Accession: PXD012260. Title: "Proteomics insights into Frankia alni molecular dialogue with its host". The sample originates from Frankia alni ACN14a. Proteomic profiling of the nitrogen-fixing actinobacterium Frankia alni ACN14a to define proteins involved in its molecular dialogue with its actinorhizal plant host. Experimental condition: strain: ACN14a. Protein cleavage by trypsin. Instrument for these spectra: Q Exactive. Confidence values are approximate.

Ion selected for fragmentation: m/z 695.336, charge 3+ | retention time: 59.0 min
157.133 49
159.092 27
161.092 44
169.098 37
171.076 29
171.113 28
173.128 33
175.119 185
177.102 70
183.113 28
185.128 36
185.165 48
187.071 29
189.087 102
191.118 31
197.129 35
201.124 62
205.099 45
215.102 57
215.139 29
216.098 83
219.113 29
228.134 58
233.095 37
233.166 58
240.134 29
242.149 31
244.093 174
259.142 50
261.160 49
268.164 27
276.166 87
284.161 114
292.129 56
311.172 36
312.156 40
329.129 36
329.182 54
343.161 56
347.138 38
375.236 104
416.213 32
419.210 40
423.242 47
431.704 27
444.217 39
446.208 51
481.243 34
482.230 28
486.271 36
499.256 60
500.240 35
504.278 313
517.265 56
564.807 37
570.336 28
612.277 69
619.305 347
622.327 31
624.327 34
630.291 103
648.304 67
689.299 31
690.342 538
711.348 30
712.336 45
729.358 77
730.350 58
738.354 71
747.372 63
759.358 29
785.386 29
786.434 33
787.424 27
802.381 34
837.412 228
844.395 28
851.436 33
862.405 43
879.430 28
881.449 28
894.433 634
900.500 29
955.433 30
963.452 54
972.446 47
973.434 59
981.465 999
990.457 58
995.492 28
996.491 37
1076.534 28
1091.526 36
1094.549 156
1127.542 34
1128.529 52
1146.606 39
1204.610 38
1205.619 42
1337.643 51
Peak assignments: 175.119 = y1; 276.166 = y2; 375.236 = y3; 504.278 = y4; 619.305 = y5; 690.342 = y6; 837.412 = y7; 419.210 = y7(2+); 894.433 = y8; 981.465 = y9; 1094.549 = y10; 1337.643 = y12; 189.087 = b2; 416.213 = b4; 517.265 = b5; 648.304 = b6; 747.372 = b7; 862.405 = b8; 990.457 = b9; 259.142 = y2-NH3; 486.271 = y4-H2O; 963.452 = y9-H2O; 482.230 = y9-H2O(2+); 1076.534 = y10-H2O; 171.076 = b2-H2O; 284.161 = b3-H2O; 499.256 = b5-H2O; 500.240 = b5-NH3; 630.291 = b6-H2O; 729.358 = b7-H2O; 730.350 = b7-NH3; 844.395 = b8-H2O; 972.446 = b9-H2O; 973.434 = b9-NH3; 161.092 = a2; 173.128 = int(LS-CO); 177.102 = int(GF-CO); 183.113 = int(LS-H2O); 187.071 = int(AD); 191.118 = int(FA-CO); 197.129 = int(TI-H2O); 201.124 = int(LS); 205.099 = int(GF); 215.102 = int(VD); 215.139 = int(TI); 216.098 = int(NT); 219.113 = int(FA); 228.134 = int(IN); 233.095 = int(TM); 242.149 = int(QL); 244.093 = int(DQ); 292.129 = int(SGF); 311.172 = int(TIN-H2O); 329.129 = int(NTM-H2O); 329.182 = int(TIN); 343.161 = int(VDQ); 347.138 = int(NTM); 446.208 = int(NTMV)
Top hit: STINTMVDQLSGFADEVTR
Estimated confidence: very strong, 99%
PTMs: none
Calculated mass: 2082.9892 Da
Source protein: Circadian input-output histidine kinase CikA (FRAAL6455, Q0RBV2)
Taxon: Frankia alni
Stretches of unproven order: S1-T2, I3-N4